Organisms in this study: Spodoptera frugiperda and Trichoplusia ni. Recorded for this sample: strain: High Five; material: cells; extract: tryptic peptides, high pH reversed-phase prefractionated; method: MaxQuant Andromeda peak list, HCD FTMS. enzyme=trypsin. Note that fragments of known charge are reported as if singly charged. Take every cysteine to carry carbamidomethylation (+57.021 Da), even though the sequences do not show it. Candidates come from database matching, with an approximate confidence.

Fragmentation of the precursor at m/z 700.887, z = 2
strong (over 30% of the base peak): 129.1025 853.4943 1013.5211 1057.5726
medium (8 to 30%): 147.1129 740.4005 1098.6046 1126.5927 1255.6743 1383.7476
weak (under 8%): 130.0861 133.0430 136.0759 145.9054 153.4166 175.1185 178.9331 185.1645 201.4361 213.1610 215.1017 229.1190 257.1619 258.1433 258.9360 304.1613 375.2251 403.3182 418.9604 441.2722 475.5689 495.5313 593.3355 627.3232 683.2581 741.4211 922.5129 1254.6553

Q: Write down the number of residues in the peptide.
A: The peptide is 11 residues long.

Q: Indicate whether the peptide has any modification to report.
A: No, none.

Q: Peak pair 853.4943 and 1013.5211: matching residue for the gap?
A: The gap comes to 160.0268. The residue that fits is cysteine (C) with carbamidomethylation, residue mass 160.0306.

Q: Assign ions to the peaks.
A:
y1-H2O	129.1025
y1-NH3	130.0861
imm. C(cam)	133.0430
y1	147.1129
y2-H2O	257.1619
y2-NH3	258.1433
b5	627.3232
b6	740.4005
b7	853.4943
b8	1013.5211
a9	1098.6046
b9	1126.5927
b10	1254.6553

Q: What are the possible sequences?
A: RLNENILCLQK
How sure: confident
Runners-up: n/a

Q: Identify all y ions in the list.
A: y1.

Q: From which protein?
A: Uncharacterized protein LOC113494256 (LOC113494256, A0A7E5VJD6, Trichoplusia ni), residues 586 to 596.